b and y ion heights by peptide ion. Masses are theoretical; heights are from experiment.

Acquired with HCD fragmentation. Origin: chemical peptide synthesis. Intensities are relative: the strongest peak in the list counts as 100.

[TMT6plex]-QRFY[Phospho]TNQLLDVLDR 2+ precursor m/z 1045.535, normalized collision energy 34
175.12=100 (y(1))
290.15=8 (y(2))
358.23=6 (b(1))
403.23=10 (y(3))
502.30=92 (y(4))
514.33=12 (b(2))
617.33=12 (y(5))
624.29=7 (b(7)++)
661.40=2 (b(3))
680.83=7 (b(8)++)
730.41=7 (y(6))
737.38=6 (b(9)++)
794.89=28 (b(10)++)
843.49=4 (y(7))
844.42=9 (b(11)++)
866.92=7 (y(13)++)
900.97=4 (b(12)++)
904.43=2 (b(4))
958.48=12 (b(13)++)
971.55=3 (y(8))
1085.59=2 (y(9))
1119.52=2 (b(6))
1186.64=1 (y(10))
1247.58=2 (b(7))
1360.66=2 (b(8))
1473.75=2 (b(9))
1588.77=10 (b(10))
1687.84=1 (b(11))

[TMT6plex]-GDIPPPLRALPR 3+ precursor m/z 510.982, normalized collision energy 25
175.12=9 (y(1))
272.17=3 (y(2))
287.19=1 (b(1))
385.26=2 (y(3))
402.22=62 (b(2))
456.29=5 (y(4))
460.30=2 (y(8)++)
508.82=16 (y(9)++)
515.30=45 (b(3))
538.33=7 (b(8)++)
565.36=100 (y(10)++)
573.85=2 (b(9)++)
612.36=4 (b(4))
622.88=2 (y(11)++)
630.39=13 (b(10)++)
678.91=10 (b(11)++)
822.53=2 (y(7))
919.58=2 (y(8))

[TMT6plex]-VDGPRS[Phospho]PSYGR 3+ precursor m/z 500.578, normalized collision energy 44
175.12=71 (y(1))
232.14=12 (y(2))
290.15=4 (y(5)++)
329.24=24 (b(1))
377.72=23 (b(5)++)
395.20=15 (y(3))
444.27=100 (b(2))
482.24=18 (y(4))
501.29=57 (b(3))
528.73=5 (y(9)++)
579.29=64 (y(5))
598.34=5 (b(4))

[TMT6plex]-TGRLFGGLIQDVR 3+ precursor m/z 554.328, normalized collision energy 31
175.12=4 (y(1))
272.67=2 (b(3)++)
274.19=66 (y(2))
516.31=2 (b(8)++)
517.27=1 (y(4))
572.86=3 (b(9)++)
630.36=1 (y(5))
636.88=3 (b(10)++)
694.40=100 (b(11)++)
743.93=2 (b(12)++)
857.48=2 (y(8))

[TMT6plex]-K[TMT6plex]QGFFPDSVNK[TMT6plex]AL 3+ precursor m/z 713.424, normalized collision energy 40
132.10=1 (y(1))
203.14=1 (y(2))
294.22=11 (b(1)++)
358.25=17 (b(2)++)
386.76=61 (b(3)++)
387.26=18 (y(5)++)
460.29=100 (b(4)++)
533.83=50 (b(5)++)
536.81=3 (y(8)++)
560.40=21 (y(3))
582.35=2 (b(6)++)
587.43=17 (b(1))
639.87=56 (b(7)++)
674.44=35 (y(4))
683.38=17 (b(8)++)
683.88=9 (y(10)++)
715.49=9 (b(2))
732.92=3 (b(9)++)
772.51=12 (b(3))
773.51=12 (y(5))
789.94=4 (b(10)++)
860.54=28 (y(6))
919.58=20 (b(4))
975.57=11 (y(7))
1066.65=13 (b(5))
1072.62=31 (y(8))
1219.69=4 (y(9))
1278.72=7 (b(7))
1365.76=3 (b(8))
1366.76=3 (y(10))
1423.78=2 (y(11))

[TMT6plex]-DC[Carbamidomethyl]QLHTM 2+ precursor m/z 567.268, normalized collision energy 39
150.06=9 (y(1))
251.11=9 (y(2))
345.20=31 (b(1))
388.16=5 (y(3))
442.22=8 (b(5)++)
492.74=8 (b(6)++)
505.23=29 (b(2))
633.29=100 (b(3))
746.37=45 (b(4))

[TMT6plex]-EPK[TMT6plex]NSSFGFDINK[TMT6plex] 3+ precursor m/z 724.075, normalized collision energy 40
359.21=80 (b(1))
376.28=100 (y(1))
407.27=5 (b(3)++)
456.27=5 (b(2))
464.29=11 (b(4)++)
490.32=46 (y(2))
507.80=15 (b(5)++)
551.32=23 (b(6)++)
603.40=53 (y(3))
624.85=11 (b(7)++)
653.36=17 (b(8)++)
718.43=28 (y(4))
726.90=4 (b(9)++)
784.41=60 (b(10)++)
813.52=3 (b(3))
840.95=5 (b(11)++)
857.98=3 (y(11)++)
865.50=8 (y(5))
897.97=12 (b(12)++)
906.51=38 (y(12)++)
922.52=29 (y(6))
927.57=5 (b(4))
1014.60=3 (b(5))
1069.59=13 (y(7))
1101.63=3 (b(6))
1156.62=11 (y(8))
1243.65=8 (y(9))
1248.70=3 (b(7))
1305.72=4 (b(8))
1357.69=6 (y(10))
1567.82=6 (b(10))

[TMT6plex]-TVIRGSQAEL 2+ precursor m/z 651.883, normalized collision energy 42
132.10=24 (y(1))
261.14=4 (y(2))
331.22=60 (b(1))
332.18=2 (y(3))
378.75=8 (b(5)++)
422.27=16 (b(6)++)
430.29=100 (b(2))
486.30=50 (b(7)++)
521.81=25 (b(8)++)
543.37=91 (b(3))
586.34=60 (b(9)++)
699.47=2 (b(4))
760.39=14 (y(7))
843.52=12 (b(6))
873.48=10 (y(8))
971.58=9 (b(7))
972.55=23 (y(9))

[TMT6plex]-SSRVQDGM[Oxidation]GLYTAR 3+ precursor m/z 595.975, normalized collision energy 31
175.12=33 (y(1))
451.75=100 (b(6)++)
510.27=11 (y(4))
582.29=11 (b(9)++)
638.83=11 (b(10)++)
680.37=22 (y(6))
720.36=11 (b(11)++)
806.40=11 (b(13)++)
884.43=22 (y(8))